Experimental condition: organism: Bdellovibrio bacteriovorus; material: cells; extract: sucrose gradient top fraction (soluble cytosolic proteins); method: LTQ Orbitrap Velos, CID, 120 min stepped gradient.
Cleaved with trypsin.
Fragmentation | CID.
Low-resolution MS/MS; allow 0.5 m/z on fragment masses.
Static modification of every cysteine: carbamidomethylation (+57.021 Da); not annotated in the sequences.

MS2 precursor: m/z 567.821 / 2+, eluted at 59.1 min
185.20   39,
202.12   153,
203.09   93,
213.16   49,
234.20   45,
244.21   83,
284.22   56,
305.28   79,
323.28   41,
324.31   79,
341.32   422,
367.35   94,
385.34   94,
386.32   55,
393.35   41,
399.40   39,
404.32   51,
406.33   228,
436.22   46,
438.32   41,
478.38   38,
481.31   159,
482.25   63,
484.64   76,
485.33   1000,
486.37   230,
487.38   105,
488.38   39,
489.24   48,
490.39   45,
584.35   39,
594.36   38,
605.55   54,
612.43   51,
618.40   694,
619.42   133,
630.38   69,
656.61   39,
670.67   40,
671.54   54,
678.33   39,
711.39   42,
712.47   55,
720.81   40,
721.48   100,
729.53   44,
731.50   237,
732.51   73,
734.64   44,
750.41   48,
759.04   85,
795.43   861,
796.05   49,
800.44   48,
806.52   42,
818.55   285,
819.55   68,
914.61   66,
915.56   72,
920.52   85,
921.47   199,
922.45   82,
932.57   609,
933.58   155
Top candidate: TTNSLIVTASK [confident]
Modified residues: none
Formula: C48H87N13O18
Monoisotopic mass: 1133.6292 Da
Intensity explained: 40%
Backbone bonds with an ion: 8 of 10
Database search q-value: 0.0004
Species: Bdellovibrio bacteriovorus
Observed mass: 1133.627 Da
Residues the ladder does not order: S10-K11
Fragment ions: b(2)-H2O (185.20), b(2) (203.09), y(2) (234.20), y(5)-H2O(2+) (244.21), y(3) (305.28), b(4) (404.32), y(4) (406.33), b(6)-H2O (612.43), y(6) (618.40), y(6)+i (619.42), b(6) (630.38), b(7)-H2O (711.39), b(7)-NH3 (712.47), b(7) (729.53), y(7) (731.50), y(7)+i (732.51), y(8)-H2O (800.44), y(8) (818.55), y(8)+i (819.55), y(9)-H2O (914.61), y(9)-NH3 (915.56), y(9) (932.57), y(9)+i (933.58)